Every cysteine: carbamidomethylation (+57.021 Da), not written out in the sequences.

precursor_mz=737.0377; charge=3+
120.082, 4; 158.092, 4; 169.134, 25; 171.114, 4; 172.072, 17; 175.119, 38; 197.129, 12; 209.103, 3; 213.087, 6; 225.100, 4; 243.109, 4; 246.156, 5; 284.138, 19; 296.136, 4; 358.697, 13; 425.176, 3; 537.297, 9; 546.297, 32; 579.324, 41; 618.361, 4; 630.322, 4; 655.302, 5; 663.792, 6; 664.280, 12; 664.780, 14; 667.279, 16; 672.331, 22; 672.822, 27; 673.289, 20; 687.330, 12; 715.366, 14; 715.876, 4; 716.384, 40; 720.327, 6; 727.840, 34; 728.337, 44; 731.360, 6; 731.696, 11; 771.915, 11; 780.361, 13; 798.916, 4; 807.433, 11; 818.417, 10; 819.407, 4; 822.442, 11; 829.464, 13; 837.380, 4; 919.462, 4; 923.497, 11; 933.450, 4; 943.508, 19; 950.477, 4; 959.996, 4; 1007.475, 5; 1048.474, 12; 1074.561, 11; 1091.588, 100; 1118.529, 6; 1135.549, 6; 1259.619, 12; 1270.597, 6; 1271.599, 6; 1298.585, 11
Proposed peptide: GNAESHAIGLGQMNLHGYLAR
Confidence: 99%
Modifications: none
Theoretical neutral mass: 2208.0858 Da
Bond coverage: 16 of 20
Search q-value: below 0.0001
From protein: Ribonucleoside-diphosphate reductase (nrdE, Q577C8)
Residues: 459-479
Protein's organism: Brucella abortus
Neutral mass: 2208.091 Da
Fragment ions:
| m/z | ion |
|---|---|
| 579.32 | y5 |
| 716.38 | y6 |
| 175.12 | y1 |
| 943.51 | y8 |
| 172.07 | b2 |
| 667.28 | b7 |
| 715.37 | y13²⁺ |
| 358.70 | y6²⁺ |
| 829.46 | y7 |
| 780.36 | b8 |
| 1259.62 | y11 |
| 1074.56 | y9 |
| 771.92 | y14²⁺ |
| 807.43 | y15²⁺ |
| 731.70 | precursor-NH3³⁺+i |
| 731.36 | precursor-NH3³⁺ |
| 1118.53 | b12-NH3 |
| 1135.55 | b12 |
| 1007.48 | b11 |
| 246.16 | y2 |
| 950.48 | b10 |
| 158.09 | y1-NH3 |
| 630.32 | y11²⁺ |
| 919.46 | y17²⁺ |
| 837.38 | b9 |
| 798.92 | y15-NH3²⁺ |
| 225.10 | b3-H2O |
| 243.11 | b3 |
| 933.45 | b10-NH3 |
| 296.14 | int. SHA |
| 425.18 | int. AESH |
Another precursor seems to contribute: GEPVPATGFSIGVSR (2+), giving y6 618.36, y8 822.44, y9 923.50, y11 1091.59

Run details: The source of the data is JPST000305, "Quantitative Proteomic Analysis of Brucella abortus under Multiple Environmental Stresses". The origin of the sample is Brucella abortus. Experimental condition: strain: 104-M; material: cells. Protease used: trypsin. The data come from Q Exactive.